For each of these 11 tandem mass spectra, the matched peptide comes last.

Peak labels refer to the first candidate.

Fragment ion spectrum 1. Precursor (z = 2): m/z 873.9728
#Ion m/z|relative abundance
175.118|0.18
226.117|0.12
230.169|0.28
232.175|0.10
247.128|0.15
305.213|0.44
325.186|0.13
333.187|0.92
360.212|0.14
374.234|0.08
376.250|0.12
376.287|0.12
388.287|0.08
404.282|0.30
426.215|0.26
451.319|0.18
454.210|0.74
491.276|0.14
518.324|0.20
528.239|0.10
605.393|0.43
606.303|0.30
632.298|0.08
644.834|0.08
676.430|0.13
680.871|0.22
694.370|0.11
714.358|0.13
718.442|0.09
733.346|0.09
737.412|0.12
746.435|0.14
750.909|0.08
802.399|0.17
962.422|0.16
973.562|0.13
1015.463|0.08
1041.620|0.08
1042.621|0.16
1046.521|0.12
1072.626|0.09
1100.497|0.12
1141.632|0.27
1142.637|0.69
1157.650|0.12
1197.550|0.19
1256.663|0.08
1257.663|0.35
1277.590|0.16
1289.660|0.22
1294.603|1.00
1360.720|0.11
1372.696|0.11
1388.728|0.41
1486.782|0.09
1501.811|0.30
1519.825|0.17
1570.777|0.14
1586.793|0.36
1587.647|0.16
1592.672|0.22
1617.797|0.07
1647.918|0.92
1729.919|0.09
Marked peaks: 451.319: y1; 714.358: y3; 404.282: b1; 518.324: b2; 718.442: b4; 606.303: y8-18^2; 376.287: a1; 305.213: cleaved tag
Peptide call: [+304.2071]-VNSITVDNC[+45.9877]K[+304.2071] - 0.90

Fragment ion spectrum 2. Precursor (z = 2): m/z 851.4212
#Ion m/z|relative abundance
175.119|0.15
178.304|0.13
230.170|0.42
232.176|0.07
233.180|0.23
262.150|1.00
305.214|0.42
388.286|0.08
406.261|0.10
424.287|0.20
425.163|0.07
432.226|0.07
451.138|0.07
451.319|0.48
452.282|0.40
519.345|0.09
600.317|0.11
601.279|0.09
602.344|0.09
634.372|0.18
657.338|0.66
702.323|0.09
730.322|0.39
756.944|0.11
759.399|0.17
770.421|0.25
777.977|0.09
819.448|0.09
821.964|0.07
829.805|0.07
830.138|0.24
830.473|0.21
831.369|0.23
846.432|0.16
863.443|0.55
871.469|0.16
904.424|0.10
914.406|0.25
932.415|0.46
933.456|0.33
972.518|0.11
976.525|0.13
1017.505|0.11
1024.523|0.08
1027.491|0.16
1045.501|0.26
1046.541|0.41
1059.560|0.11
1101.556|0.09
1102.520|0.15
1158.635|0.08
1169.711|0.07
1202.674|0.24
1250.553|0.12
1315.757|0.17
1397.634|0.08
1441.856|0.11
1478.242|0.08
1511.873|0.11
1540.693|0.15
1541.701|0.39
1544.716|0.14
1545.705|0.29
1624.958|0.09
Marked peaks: 451.319: y1; 600.317: y2; 657.338: y3; 770.421: y4; 871.469: y5; 972.518: y6; 1101.556: y7; 1250.553: y8; 452.282: b1; 601.279: b2; 730.322: b3; 831.369: b4; 932.415: b5; 1045.501: b6; 1102.520: b7; 914.406: b5-18; 1027.491: b6-18; 424.287: a1; 702.323: a3; 904.424: a5; 1017.505: a6; 305.214: cleaved tag
Peptide call: [+304.2071]-FC[+45.9877]ETTIGC[+45.9877]K[+304.2071] - 0.90

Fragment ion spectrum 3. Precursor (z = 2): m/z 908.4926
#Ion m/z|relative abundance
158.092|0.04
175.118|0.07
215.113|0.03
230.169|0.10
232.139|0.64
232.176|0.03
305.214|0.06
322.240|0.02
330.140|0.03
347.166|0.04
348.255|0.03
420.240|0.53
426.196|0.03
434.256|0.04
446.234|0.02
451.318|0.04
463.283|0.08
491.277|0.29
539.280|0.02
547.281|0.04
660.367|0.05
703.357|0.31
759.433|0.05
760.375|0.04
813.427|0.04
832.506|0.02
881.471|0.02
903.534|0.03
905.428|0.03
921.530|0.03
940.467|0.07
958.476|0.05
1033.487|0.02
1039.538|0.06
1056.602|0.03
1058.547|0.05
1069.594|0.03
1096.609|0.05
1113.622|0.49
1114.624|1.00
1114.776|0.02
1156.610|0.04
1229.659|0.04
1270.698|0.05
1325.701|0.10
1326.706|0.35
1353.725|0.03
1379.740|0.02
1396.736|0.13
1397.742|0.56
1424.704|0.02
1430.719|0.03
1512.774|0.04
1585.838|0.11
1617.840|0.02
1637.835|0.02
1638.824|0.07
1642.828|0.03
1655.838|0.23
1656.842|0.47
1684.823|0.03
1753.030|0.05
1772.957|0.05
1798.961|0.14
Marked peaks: 175.118: y1; 232.139: y2; 347.166: y3; 446.234: y4; 547.281: y5; 660.367: y6; 759.433: y7; 1056.602: y10; 1113.622: y11; 1325.701: y13; 1396.736: y14; 420.240: b1; 491.277: b2; 703.357: b4; 760.375: b5; 958.476: b7; 1156.610: b9; 158.092: y1-17; 215.113: y2-17; 330.140: y3-17; 940.467: b7-18; 1039.538: b8-18; 463.283: a2; 305.214: cleaved tag
Peptide call: [TMTpro]-DAPDGPTVVLTVDGR - 0.99

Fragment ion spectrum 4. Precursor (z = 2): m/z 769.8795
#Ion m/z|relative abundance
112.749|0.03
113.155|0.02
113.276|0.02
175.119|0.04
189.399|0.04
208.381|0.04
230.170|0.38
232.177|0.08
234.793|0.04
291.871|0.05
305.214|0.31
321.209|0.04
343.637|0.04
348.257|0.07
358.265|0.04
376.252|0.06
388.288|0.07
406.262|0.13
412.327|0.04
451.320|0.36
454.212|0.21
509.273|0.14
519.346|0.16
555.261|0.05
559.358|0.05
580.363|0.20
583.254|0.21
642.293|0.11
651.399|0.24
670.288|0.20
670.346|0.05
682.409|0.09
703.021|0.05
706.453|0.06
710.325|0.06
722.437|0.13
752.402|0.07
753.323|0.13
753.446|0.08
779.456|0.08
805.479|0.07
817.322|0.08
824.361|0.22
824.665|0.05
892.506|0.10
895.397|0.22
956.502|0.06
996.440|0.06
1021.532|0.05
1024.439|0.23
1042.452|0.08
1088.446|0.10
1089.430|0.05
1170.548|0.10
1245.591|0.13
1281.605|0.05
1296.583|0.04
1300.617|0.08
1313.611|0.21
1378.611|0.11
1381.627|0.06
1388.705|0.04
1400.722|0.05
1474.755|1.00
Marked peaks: 451.320: y1; 580.363: y2; 651.399: y3; 722.437: y4; 956.502: y6; 454.212: b1; 583.254: b2; 670.288: b3; 817.322: b4; 1088.446: b7; 805.479: y5-64; 892.506: y6-64; 753.323: b4-64; 824.361: b5-64; 895.397: b6-64; 1024.439: b7-64; 555.261: a2; 642.293: a3; 305.214: cleaved tag
Peptide call: [+304.2071]-C[+45.9877]ESM[+15.9949]AAEK[+304.2071] - 0.90

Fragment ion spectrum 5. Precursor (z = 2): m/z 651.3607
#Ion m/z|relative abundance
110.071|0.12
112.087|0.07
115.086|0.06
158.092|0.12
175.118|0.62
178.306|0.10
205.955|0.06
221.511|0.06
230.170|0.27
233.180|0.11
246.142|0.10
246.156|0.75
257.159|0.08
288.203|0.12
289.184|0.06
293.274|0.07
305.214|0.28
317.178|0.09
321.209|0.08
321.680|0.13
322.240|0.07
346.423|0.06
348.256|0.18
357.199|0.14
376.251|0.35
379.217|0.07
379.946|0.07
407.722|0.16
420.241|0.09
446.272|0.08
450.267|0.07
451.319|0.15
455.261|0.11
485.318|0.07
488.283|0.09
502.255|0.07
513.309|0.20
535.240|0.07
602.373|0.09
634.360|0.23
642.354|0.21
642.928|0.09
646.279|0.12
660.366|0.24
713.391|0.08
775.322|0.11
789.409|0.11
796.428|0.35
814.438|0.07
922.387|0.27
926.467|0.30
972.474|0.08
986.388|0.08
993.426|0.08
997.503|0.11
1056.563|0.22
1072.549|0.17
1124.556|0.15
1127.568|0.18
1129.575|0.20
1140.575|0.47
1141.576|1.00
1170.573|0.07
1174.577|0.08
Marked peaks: 175.118: y1; 246.156: y2; 488.283: y4; 660.366: y6; 789.409: y7; 926.467: y8; 376.251: b1; 513.309: b2; 642.354: b3; 713.391: b4; 357.199: b4^2; 814.438: b5; 407.722: b5^2; 1056.563: b7; 158.092: y1-17; 321.680: y6-18^2; 796.428: b5-18; 455.261: b6-18^2; 348.256: a1; 485.318: a2; 110.071: H immonium; 112.087: R-17 immonium; 305.214: cleaved tag
Peptide call: [TMTpro]-AHEATLEAR - 0.99

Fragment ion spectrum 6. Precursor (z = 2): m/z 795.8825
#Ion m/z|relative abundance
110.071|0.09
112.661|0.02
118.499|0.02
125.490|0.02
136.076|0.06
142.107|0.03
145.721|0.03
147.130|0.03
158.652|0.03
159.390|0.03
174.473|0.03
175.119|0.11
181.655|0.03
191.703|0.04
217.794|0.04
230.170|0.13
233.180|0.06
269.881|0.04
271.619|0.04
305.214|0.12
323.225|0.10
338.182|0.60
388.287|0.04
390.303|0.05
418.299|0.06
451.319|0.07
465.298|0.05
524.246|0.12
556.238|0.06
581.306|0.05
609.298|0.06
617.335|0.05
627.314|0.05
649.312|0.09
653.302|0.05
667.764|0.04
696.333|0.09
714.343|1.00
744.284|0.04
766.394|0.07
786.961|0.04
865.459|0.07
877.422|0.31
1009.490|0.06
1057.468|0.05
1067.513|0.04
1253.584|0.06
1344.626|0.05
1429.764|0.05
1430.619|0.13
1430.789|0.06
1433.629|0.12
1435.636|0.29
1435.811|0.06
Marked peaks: 175.119: y1; 338.182: y2; 524.246: y4; 1009.490: y9; 653.302: b3; 766.394: b4; 865.459: b5; 1067.513: b7; 1253.584: b9; 136.076: Y immonium; 305.214: cleaved tag
Peptide call: [+304.2071]-C[+45.9877]QALVSDADYR - 0.90

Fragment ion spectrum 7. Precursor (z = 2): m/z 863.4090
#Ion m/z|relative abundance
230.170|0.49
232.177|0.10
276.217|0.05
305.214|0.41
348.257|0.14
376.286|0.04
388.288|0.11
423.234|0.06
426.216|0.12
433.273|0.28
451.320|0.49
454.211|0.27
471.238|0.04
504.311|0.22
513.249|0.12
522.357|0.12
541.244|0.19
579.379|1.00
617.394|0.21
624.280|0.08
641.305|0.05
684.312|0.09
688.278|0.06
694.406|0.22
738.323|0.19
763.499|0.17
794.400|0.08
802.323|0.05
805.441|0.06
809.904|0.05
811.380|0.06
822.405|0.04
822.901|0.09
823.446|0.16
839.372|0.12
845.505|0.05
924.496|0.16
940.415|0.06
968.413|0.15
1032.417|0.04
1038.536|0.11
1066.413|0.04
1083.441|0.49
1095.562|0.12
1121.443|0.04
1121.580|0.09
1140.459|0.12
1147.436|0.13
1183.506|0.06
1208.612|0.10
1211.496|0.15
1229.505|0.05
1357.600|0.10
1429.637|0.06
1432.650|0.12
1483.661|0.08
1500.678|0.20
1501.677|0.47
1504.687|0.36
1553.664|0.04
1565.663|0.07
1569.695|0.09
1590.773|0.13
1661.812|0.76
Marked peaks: 451.320: y1; 522.357: y2; 579.379: y3; 694.406: y4; 823.446: y5; 924.496: y6; 1038.536: y7; 454.211: b1; 541.244: b2; 688.278: b3; 802.323: b4; 1032.417: b6; 1147.436: b7; 805.441: y5-18; 1121.580: y8-64; 1208.612: y9-64; 624.280: b3-64; 738.323: b4-64; 839.372: b5-64; 968.413: b6-64; 1083.441: b7-64; 1140.459: b8-64; 1211.496: b9-64; 426.216: a1; 513.249: a2; 305.214: cleaved tag
Peptide call: [+304.2071]-C[+45.9877]SM[+15.9949]NTEDGAK[+304.2071] - 0.90

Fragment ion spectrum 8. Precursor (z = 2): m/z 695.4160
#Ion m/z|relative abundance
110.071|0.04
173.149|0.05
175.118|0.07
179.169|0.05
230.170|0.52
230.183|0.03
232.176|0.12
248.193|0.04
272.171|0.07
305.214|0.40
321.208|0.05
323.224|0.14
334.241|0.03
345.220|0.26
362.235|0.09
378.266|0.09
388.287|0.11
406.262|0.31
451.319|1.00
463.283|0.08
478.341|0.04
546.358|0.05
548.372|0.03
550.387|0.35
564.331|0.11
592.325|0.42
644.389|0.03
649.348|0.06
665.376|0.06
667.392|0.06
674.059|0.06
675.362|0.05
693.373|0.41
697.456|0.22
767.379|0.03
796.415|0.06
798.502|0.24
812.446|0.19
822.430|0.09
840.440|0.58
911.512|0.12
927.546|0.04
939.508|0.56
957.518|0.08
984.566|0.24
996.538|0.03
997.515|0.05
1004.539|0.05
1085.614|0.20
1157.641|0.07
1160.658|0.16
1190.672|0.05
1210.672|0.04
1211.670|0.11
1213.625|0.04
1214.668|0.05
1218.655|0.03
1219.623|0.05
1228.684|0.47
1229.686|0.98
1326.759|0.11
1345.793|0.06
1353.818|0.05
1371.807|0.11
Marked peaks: 451.319: y1; 550.387: y2; 697.456: y3; 798.502: y4; 927.546: y5; 984.566: y6; 406.262: b1; 463.283: b2; 592.325: b3; 693.373: b4; 840.440: b5; 939.508: b6; 675.362: b4-18; 822.430: b5-18; 378.266: a1; 564.331: a3; 665.376: a4; 812.446: a5; 911.512: a6; 305.214: cleaved tag
Peptide call: [TMTpro]-TGETFVK[TMTpro] - 0.99

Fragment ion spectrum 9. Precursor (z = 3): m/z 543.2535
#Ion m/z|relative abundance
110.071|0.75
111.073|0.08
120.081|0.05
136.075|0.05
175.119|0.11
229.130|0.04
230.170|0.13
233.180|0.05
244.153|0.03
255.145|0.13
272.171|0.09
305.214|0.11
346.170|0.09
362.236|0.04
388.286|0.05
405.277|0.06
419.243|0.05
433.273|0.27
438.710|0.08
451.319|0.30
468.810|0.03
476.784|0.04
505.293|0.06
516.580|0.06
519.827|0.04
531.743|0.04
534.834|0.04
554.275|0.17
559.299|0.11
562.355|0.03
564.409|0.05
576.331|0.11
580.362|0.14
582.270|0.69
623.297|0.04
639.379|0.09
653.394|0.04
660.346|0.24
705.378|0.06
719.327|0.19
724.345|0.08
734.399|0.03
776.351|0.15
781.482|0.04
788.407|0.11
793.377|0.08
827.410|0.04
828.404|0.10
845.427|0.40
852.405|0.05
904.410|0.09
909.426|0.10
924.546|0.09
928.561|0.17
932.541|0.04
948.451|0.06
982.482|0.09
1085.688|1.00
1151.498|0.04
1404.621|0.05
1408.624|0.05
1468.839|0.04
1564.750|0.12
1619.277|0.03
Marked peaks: 175.119: y1; 272.171: y2; 419.243: y3; 623.297: y5; 724.345: y6; 852.405: y7; 909.426: y8; 362.236: b1; 433.273: b2; 582.270: b3; 719.327: b4; 776.351: b5; 904.410: b6; 531.743: b8^2; 255.145: y2-17; 559.299: y5-64; 660.346: y6-64; 788.407: y7-64; 845.427: y8-64; 982.482: y9-64; 405.277: a2; 554.275: a3; 110.071: H immonium; 120.081: F immonium; 305.214: cleaved tag; 111.073: H immonium iso1
Peptide call: [+304.2071]-GAC[+45.9877]HGQTGM[+15.9949]FPR - 0.90

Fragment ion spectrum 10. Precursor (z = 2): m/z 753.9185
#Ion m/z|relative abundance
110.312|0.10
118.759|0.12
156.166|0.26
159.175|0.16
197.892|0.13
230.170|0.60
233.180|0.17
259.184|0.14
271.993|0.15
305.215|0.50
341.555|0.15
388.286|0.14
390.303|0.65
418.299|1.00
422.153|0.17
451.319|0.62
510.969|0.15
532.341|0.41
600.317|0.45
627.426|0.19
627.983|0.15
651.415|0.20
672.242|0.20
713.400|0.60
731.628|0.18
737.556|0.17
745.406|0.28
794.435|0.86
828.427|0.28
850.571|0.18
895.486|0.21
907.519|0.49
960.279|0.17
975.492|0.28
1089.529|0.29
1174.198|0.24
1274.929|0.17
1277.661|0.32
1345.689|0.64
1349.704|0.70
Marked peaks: 451.319: y1; 600.317: y2; 713.400: y3; 828.427: y4; 975.492: y5; 1089.529: y6; 418.299: b1; 532.341: b2; 794.435: b4; 907.519: b5; 390.303: a1; 651.415: a3; 745.406: parent-17^2; 305.215: cleaved tag
Peptide call: [+304.2071]-LNFDLC[+45.9877]K[+304.2071] - 0.90

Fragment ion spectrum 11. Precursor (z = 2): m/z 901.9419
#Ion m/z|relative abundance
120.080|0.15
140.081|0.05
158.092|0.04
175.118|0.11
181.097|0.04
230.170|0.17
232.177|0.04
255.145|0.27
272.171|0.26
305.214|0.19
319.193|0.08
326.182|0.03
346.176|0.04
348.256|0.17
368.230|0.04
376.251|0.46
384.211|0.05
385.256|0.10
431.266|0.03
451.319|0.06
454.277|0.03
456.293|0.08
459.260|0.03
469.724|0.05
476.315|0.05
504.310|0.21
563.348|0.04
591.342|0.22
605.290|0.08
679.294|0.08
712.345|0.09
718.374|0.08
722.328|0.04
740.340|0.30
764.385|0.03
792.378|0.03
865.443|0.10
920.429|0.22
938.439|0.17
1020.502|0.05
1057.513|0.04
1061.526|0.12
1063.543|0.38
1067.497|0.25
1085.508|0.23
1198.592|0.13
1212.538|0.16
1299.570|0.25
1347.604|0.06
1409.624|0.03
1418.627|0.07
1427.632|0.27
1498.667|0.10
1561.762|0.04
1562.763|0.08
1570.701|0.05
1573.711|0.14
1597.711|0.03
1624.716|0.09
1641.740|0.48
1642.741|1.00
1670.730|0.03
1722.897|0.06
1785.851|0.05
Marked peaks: 175.118: y1; 272.171: y2; 385.256: y3; 456.293: y4; 605.290: y5; 718.374: y6; 865.443: y7; 1063.543: y9; 1212.538: y10; 1299.570: y11; 1427.632: y12; 376.251: b1; 504.310: b2; 591.342: b3; 740.340: b4; 938.439: b6; 1085.508: b7; 1198.592: b8; 1418.627: b10; 158.092: y1-17; 255.145: y2-17; 368.230: y3-17; 1409.624: y12-18; 722.328: b4-18; 920.429: b6-18; 1067.497: b7-18; 348.256: a1; 476.315: a2; 563.348: a3; 712.345: a4; 1057.513: a7; 346.176: internal-PTF; 459.260: internal-PTFL; 679.294: internal-PTFLC[+45.9877]A; 120.080: F immonium; 305.214: cleaved tag
Peptide call: [+304.2071]-AQSC[+45.9877]PTFLC[+45.9877]ALPR - 0.90

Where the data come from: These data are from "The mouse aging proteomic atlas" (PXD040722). The specimen is from Mus musculus. Protease: trypsin. The spectra were recorded on Orbitrap Fusion Lumos.